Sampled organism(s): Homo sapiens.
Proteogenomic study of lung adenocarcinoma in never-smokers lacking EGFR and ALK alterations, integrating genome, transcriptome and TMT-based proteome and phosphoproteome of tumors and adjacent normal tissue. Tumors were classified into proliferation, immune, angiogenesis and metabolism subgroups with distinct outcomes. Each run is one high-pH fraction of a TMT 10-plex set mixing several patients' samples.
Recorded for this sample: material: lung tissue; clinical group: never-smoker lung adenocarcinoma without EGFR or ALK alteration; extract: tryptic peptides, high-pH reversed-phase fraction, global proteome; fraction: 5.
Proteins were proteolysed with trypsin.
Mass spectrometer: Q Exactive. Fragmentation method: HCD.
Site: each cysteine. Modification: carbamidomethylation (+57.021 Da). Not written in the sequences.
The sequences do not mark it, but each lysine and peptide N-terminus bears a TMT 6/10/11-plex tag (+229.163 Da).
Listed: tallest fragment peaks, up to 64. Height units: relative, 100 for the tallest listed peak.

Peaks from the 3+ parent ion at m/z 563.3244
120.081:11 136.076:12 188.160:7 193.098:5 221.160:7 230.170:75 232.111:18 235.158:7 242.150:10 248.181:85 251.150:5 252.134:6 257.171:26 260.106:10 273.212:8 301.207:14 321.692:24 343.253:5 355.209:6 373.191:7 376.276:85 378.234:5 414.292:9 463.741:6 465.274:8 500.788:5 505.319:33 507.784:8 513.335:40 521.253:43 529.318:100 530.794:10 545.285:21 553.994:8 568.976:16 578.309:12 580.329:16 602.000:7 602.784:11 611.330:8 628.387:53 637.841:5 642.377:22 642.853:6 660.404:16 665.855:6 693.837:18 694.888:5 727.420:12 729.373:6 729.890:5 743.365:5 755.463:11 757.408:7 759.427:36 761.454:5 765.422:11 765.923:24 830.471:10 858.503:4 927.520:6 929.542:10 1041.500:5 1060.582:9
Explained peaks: 376.28 [y1 +K], 513.34 [y2 +H], 257.17 [y2(2+)], 660.40 [y3 +F], 761.45 [y4 +T], 830.47 [y5 +S[Dehydrated]], 929.54 [y6 +V], 465.27 [y6(2+)], 1060.58 [y7 +M], 530.79 [y7(2+)], 580.33 [y8(2+) +V], 637.84 [y9(2+) +D], 301.21 [b1 +A], 414.29 [b2 +L], 529.32 [b3 +D], 628.39 [b4 +V], 759.43 [b5 +M], 858.50 [b6 +V], 927.52 [b7 +S[Dehydrated]], 273.21 [a1], 120.08 [immonium F], 230.17 [whole tag]
Best candidate: ALDVMVS[Dehydrated]TFHK [90%]
PTMs: dehydration on S7 | Elemental formula: C72[13C]8H128N16[15N]2O19S | Calculated monoisotopic mass: 1686.9533 Da | Error: -1.1 ppm | Bonds covered: 10 of 10 | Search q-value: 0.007 | Protein match: Protein S100-A4 (S100A4, P26447) | Residues: 8-18 | Taxon: Homo sapiens | Measured neutral mass: 1686.951 Da